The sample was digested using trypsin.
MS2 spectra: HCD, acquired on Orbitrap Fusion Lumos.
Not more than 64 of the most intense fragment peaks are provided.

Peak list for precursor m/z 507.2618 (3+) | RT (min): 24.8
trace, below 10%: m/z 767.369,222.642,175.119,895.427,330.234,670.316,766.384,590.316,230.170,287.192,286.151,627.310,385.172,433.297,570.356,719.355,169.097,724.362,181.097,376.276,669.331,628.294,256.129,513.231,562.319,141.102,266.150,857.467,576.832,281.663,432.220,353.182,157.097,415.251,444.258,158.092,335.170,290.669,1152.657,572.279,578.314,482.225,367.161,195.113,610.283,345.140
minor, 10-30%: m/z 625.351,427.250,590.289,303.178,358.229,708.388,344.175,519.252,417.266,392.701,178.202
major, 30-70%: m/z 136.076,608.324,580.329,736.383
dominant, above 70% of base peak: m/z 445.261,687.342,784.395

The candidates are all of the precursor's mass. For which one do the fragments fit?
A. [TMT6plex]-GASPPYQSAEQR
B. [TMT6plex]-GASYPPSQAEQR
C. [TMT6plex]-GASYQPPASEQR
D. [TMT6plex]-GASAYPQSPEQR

Choice C, [TMT6plex]-GASYQPPASEQR. b and y ions matched to peaks: 7 for A, 7 for B, 14 for C and 6 for D.

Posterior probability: 0.99
Peak annotations: 136.076 (immonium Y), 141.102 (internal PA-CO), 158.092 (y1-NH3+), 169.097 (internal PA), 175.119 (y1+), 195.113 (internal PP), 230.170 (intact tag), 256.129 (internal PAS), 266.150 (internal PPA), 286.151 (y2-NH3+), 287.192 (b1+), 303.178 (y2+), 330.234 (a2+), 335.170 (y6-H2O++), 344.175 (y6++), 345.140 (internal SEQ), 353.182 (internal PPAS), 358.229 (b2+), 385.172 (internal PASE), 392.701 (y7++), 417.266 (a3+), 427.250 (b3-H2O+), 432.220 (y3+), 445.261 (b3+), 482.225 (internal PPASE), 513.231 (internal PASEQ), 519.252 (y4+), 572.279 (y5-H2O+), 580.329 (a4+), 590.289 (y5+), 590.316 (b4-H2O+), 608.324 (b4+), 610.283 (internal PPASEQ), 669.331 (y6-H2O+), 670.316 (y6-NH3+), 687.342 (y6+), 708.388 (a5+), 719.355 (b5-NH3+), 736.383 (b5+), 766.384 (y7-H2O+), 767.369 (y7-NH3+), 784.395 (y7+), 895.427 (y8-NH3+)